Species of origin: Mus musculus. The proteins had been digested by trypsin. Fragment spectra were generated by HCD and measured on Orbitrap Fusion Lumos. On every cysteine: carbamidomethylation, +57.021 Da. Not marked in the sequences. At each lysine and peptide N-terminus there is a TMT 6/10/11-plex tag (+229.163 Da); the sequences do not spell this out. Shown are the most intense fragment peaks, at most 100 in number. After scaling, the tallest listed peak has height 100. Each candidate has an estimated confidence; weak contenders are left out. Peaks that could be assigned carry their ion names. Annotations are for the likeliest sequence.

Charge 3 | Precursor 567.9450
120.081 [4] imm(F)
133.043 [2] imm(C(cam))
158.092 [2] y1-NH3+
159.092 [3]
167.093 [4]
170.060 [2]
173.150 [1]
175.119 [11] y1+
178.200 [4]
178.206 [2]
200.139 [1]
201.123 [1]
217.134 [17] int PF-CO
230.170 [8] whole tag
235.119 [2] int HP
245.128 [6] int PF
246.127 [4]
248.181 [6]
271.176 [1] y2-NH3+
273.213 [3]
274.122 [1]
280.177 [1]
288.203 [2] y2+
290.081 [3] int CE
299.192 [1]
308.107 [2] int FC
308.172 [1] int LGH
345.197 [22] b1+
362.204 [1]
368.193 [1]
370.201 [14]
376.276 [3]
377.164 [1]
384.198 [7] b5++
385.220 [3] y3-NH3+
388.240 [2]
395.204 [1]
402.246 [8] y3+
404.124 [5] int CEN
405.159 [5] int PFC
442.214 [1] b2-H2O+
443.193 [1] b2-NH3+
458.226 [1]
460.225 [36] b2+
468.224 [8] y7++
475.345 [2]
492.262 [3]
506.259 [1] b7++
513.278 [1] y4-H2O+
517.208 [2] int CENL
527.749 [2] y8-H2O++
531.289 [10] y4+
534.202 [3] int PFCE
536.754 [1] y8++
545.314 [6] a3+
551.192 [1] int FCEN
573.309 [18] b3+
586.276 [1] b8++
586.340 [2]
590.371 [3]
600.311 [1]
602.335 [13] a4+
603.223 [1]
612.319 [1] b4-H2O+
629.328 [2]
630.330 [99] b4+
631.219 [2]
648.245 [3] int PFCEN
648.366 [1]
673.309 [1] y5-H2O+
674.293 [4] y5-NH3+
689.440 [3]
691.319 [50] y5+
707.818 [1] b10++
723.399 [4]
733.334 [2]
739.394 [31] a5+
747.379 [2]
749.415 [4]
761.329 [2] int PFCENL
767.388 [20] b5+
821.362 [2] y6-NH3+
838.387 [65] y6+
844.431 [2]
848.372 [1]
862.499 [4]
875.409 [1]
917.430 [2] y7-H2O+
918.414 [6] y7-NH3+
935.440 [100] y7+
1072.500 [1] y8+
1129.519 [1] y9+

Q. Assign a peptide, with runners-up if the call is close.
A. N(+0.98)DLGHPFCENLR
ID confidence: 0.99
Other candidates: none close

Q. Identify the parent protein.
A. Glycogen debranching enzyme (Agl, F8VPN4), residues 950 to 961.

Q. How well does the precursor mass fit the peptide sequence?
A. The expected m/z is 567.9454, making the error -0.7 ppm.